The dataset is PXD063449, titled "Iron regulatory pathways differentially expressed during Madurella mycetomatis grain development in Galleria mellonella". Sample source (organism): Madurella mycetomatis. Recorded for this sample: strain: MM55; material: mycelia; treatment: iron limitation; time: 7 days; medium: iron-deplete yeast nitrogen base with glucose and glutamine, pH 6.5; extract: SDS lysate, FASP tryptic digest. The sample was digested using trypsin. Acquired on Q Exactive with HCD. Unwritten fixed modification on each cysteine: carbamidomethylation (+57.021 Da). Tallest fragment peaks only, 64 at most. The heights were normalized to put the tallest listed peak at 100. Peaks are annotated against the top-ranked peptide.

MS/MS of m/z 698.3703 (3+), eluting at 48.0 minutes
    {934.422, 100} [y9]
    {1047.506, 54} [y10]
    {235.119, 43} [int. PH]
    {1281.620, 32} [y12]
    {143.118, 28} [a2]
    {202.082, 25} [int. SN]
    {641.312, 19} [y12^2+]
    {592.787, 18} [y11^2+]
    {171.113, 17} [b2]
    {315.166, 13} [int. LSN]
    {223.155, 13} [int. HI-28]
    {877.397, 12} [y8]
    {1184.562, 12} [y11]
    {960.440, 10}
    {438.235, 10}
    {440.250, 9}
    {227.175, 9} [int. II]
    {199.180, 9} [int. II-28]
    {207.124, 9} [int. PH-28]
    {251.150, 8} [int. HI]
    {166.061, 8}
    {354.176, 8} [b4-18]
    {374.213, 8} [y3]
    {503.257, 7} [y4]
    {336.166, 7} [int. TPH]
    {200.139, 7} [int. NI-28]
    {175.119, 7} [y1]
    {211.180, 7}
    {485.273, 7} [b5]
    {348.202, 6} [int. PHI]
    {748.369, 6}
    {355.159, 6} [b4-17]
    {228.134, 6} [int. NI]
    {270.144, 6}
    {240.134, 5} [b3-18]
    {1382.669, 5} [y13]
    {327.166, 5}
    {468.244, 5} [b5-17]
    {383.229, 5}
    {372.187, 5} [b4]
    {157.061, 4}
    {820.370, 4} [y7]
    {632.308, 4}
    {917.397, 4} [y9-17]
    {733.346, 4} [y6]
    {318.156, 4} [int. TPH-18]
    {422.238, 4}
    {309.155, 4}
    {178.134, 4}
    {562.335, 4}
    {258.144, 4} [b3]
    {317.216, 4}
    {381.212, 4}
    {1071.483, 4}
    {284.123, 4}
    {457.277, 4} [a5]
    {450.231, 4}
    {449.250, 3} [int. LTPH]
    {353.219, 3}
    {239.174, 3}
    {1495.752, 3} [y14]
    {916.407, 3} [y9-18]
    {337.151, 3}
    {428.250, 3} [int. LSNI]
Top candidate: GLSNIILTPHIGGSTEEAQR
Estimated confidence: 0.99
Chemical formula: C89H149N27O31
Precursor error: -1.1 ppm
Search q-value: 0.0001
Protein: 2-oxoglutarate reductase (MMYC01_200719, A0A175WFT1)
Residues: 339-358
Stretches of unproven order: G1-L2, T15-E16, A18-Q19